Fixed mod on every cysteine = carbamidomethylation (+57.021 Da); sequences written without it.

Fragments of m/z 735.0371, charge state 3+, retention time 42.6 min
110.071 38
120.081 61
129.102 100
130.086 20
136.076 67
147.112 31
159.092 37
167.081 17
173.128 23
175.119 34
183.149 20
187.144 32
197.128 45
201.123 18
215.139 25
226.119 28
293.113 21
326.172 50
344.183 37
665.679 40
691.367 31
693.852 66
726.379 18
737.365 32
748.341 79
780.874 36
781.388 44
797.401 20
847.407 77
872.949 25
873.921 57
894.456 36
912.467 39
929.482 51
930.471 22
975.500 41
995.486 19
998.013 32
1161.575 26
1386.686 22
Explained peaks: y1 = 175.119; y7 = 748.341; y8 = 847.407; y9 = 975.500; y10 = 1161.575; y12 = 1386.686; y12²⁺ = 693.852; y13²⁺ = 737.365; y14²⁺ = 780.874; y15²⁺ = 873.921; y16²⁺ = 930.471; b2 = 215.139; b3 = 344.183; b2-H2O = 197.128; b3-H2O = 326.172; a2 = 187.144; internal PQ = 226.119; imm. W = 159.092
Proposed peptides:
- ITELWSSPQWKVGAEVCGR [almost certain, 99%]
Modifications: only the fixed ones
Calculated monoisotopic mass: 2202.0892 Da
Error: +0.1 ppm
Matched intensity: 49%
Bonds covered: 11 of 18
Precursor neutral mass: 2202.089 Da
Residues whose order the peaks leave open: I1-T2, P8-Q9, G13-G18

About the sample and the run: Acquired with HCD fragmentation. Origin: chemical peptide synthesis.